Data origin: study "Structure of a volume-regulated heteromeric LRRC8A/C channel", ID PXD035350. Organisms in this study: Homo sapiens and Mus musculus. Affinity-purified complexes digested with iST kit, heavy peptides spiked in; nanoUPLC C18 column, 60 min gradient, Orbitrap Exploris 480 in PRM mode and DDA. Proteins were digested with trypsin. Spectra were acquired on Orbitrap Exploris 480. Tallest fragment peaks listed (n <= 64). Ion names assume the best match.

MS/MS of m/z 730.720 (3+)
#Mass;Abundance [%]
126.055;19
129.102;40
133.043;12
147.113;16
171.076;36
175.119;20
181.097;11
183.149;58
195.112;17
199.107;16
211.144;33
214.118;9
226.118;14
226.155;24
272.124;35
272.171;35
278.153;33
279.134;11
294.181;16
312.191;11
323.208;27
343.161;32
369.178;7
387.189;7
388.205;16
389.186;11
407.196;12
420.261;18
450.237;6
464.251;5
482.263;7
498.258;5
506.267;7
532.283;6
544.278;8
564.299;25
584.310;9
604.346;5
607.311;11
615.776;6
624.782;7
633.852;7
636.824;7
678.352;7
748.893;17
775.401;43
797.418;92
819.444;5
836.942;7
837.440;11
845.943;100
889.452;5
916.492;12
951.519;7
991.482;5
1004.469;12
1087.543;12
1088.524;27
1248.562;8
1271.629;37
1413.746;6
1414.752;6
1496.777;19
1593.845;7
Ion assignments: y1 +K (147.113), y2 +M (278.153), y3 +E (407.196), y4 +V (506.267), y5 +T (607.311), y6 +A (678.352), y7 +P (775.401), y7^2+ (388.205), y8 +N (889.452), y10 +PT (1087.543), y10^2+ (544.278), y12 +PS (1271.629), y14 +PK (1496.777), y14^2+ (748.893), y15^2+ +P (797.418), y16^2+ +P (845.943), b4 (387.189), y1-H2O (129.102), y3-H2O (389.186), y16-H2O^2+ (836.942), b2-H2O (171.076), b3-H2O (272.124), b4-H2O (369.178), b5-H2O (482.263), internal TP-H2O (181.097), internal PL-CO (183.149), internal PP (195.112), internal TP (199.107), internal PL (211.144), internal PK (226.155), internal TPL-H2O (294.181), internal TPL (312.191), internal PPK (323.208), internal PPPK (420.261), internal PATVE (498.258), internal PPPKPS (604.346), y16-H2O^2+ isotope (837.440)
Possible sequences:
1. STTPLPPPKPSPTNPATVEMK, very high
Elemental formula: C97H160N24O31S; Calculated mass: 2189.1402 Da; Intensity explained: 72%; Source protein: Volume-regulated anion channel subunit LRRC8C (Lrrc8c, Q8R502); Position in protein: 77-97; Taxon: Mus musculus; Specificity: one end was not made by the enzyme; Residues whose order the peaks leave open: S1-P4, P8-K9, P10-S11, P12-T13